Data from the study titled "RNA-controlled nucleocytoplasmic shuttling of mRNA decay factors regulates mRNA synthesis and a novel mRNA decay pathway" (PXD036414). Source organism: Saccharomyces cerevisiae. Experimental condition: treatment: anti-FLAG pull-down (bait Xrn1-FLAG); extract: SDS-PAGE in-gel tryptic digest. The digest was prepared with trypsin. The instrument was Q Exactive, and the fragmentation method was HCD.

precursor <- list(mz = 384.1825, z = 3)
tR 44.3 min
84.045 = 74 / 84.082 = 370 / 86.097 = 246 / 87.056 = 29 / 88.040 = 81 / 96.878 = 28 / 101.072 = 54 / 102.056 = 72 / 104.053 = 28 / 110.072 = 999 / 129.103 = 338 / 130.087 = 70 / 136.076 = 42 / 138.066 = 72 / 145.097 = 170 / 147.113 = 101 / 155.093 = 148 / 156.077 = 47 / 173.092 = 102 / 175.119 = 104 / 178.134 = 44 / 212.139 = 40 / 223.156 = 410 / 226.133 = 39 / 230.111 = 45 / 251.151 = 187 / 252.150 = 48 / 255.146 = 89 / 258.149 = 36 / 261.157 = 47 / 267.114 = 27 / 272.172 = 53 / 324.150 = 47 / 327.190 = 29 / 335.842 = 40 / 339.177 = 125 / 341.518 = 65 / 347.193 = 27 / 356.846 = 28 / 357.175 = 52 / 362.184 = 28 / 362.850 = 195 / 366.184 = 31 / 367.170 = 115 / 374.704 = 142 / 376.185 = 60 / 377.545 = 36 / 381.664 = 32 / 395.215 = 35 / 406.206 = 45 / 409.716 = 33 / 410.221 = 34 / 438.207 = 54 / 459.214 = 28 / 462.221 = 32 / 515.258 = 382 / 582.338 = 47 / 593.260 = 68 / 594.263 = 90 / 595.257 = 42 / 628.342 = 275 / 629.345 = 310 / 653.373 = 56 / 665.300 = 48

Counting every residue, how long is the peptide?
Length: 9 residues.

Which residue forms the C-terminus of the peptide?
That is arginine (R).

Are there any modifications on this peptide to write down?
Yes; oxidation on M1 and oxidation on M8.

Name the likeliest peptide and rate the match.
M[+15.9949]KLDTSHM[+15.9949]R
ID confidence: strong, 95%

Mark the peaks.
175.119: y_1 +R
459.214: y_3 +HM[+15.9949]
230.111: y_3^2
324.150: y_5^2 +TS
381.664: y_6^2 +D
438.207: y_7^2 +L
395.215: y_3-CH4SO
406.206: y_7-CH4SO^2
212.139: b_2-CH4SO
362.850: precursor-CH4SO^3
84.082: imm K-NH3
86.097: imm L/I
88.040: imm D
104.053: imm M
110.072: imm H

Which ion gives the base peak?
The peak at m/z 110.072 is the ion imm H, which here means the immonium ion of histidine.

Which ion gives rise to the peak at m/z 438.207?
The peak at m/z 438.207 is assigned to y_7^2, which represents the last 7 residues (LDTSHMR), charge 2+.